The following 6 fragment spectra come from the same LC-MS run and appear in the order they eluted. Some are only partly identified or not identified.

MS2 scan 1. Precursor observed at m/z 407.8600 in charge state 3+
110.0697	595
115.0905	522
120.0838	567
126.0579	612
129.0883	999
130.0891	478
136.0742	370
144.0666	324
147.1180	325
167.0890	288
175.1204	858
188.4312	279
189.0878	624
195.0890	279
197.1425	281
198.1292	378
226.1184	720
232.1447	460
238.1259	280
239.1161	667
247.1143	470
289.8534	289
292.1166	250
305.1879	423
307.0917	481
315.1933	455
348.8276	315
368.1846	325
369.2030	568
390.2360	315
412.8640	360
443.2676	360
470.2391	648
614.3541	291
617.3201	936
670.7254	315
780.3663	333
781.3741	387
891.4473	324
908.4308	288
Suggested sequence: SEPQYFTHGR
Confidence: 0.99
Modifications: none
Explained intensity: 35%
Backbone bonds with an ion: 7 of 9
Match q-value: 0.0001
Ions assigned: {"110.0697": "imm(H)", "120.0838": "imm(F)", "136.0742": "imm(Y)", "175.1204": "y1+", "189.0878": "a2+", "232.1447": "y2+", "369.2030": "y3+", "470.2391": "y4+", "617.3201": "y5+", "780.3663": "y6+", "908.4308": "y7+"}

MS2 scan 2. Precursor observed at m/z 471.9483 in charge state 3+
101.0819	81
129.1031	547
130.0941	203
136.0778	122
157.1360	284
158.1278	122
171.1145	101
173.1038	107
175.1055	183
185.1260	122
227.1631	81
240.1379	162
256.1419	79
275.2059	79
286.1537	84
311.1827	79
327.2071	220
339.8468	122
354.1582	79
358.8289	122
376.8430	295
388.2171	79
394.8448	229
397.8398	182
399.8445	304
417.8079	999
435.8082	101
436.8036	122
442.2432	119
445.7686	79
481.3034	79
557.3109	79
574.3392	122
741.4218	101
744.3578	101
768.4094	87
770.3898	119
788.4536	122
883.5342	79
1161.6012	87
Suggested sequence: ALAEKLDVTPTKK
Confidence: 0.90
Modifications: none
Explained intensity: 21%
Backbone bonds with an ion: 4 of 12
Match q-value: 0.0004
Ions assigned: {"129.1031": "y1-H2O+", "157.1360": "a2+", "185.1260": "b2+", "275.2059": "y2+", "741.4218": "b7+", "788.4536": "y7+", "883.5342": "y8-H2O+"}

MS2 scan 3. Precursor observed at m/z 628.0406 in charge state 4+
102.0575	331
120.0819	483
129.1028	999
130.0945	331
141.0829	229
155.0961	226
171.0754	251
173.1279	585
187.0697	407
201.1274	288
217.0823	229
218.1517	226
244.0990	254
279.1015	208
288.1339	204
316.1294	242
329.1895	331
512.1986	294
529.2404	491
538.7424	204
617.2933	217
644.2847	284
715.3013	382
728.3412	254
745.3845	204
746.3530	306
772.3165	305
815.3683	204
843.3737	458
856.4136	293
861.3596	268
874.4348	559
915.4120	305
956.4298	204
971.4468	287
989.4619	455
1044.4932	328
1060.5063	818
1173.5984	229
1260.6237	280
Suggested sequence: AKEGFGEATDNESLADEGRADQAK
Confidence: 0.90
Modifications: none
Explained intensity: 36%
Backbone bonds with an ion: 7 of 23
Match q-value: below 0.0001
Ions assigned: {"120.0819": "imm(F)", "129.1028": "y1-H2O+", "218.1517": "y2+", "745.3845": "y7+", "856.4136": "y8-H2O+", "874.4348": "y8+", "971.4468": "y9-H2O+", "989.4619": "y9+", "1060.5063": "y10+", "1173.5984": "y11+", "1260.6237": "y12+"}

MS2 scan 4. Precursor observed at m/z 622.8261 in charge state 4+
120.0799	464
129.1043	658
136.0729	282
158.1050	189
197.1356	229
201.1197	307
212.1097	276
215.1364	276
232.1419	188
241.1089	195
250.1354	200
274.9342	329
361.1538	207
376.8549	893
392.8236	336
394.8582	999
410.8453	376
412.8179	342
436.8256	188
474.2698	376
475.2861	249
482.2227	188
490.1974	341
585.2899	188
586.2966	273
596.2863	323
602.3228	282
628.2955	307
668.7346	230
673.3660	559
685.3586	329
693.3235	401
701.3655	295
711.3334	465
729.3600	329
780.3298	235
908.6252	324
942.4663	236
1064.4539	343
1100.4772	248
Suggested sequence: KVVVTKDDTTIVDGAGSEAQIEGR
Confidence: 0.60
Ions assigned: {"232.1419": "y2+", "474.2698": "y4+", "602.3228": "y5+", "673.3660": "y6+"}

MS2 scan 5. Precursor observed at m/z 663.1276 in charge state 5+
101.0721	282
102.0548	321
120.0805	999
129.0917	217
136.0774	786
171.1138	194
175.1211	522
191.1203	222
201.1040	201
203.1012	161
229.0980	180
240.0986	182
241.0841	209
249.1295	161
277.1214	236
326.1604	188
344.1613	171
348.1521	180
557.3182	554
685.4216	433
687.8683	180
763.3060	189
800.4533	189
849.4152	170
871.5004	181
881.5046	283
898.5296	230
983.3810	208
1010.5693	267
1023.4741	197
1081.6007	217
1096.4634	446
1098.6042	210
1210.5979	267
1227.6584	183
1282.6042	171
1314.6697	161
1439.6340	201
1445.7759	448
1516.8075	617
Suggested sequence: LGYDNFDRDLTEEQVAAFEAEGRKPVWR
Confidence: 0.90
Modifications: none
Explained intensity: 65%
Backbone bonds with an ion: 12 of 27
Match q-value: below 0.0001
Ions assigned: {"101.0721": "imm(Q)", "102.0548": "imm(E)", "120.0805": "imm(F)", "136.0774": "imm(Y)", "171.1138": "b2+", "175.1211": "y1+", "557.3182": "y4+", "685.4216": "y5+", "687.8683": "y11++", "881.5046": "y7-NH3+", "898.5296": "y7+", "1010.5693": "y8-NH3+", "1081.6007": "y9-NH3+", "1096.4634": "b9+", "1098.6042": "y9+", "1227.6584": "y10+", "1439.6340": "b12+", "1445.7759": "y12+", "1516.8075": "y13+"}

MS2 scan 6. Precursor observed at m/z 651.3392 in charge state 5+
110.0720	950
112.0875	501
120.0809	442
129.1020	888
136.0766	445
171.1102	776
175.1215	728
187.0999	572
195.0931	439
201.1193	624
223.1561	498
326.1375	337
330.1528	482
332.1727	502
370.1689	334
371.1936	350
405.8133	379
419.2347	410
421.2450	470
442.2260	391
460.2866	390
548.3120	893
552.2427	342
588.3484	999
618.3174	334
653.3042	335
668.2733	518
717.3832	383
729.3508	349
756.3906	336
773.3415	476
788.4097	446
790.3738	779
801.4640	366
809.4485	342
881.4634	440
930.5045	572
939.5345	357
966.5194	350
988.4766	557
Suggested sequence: LGVLDVGSNTVHLVAVDARPGGHPTPMSNWR
Confidence: 0.60
Ions assigned: {"110.0720": "imm(H)", "112.0875": "imm(R-NH3)", "171.1102": "b2+", "175.1215": "y1+", "773.3415": "y6-NH3+", "790.3738": "y6+", "988.4766": "y8+"}

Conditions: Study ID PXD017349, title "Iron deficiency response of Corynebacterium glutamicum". In terms of species, the sample is from Corynebacterium glutamicum ATCC 13032. Cells disrupted by bead beating; soluble proteins digested in solution with trypsin; ultrafiltered through a 10 kDa filter; nanoLC-MS/MS shotgun (DDA) and SWATH-MS on a TripleTOF 6600. Sample conditions: strain: ATCC 13032; genotype: wild type; material: cells; medium: glucose minimal medium; time: late exponential phase; treatment: regular iron; dose: 36 µM iron. Proteolysis: trypsin. The mass spectrometer used for acquisition was TripleTOF 6600.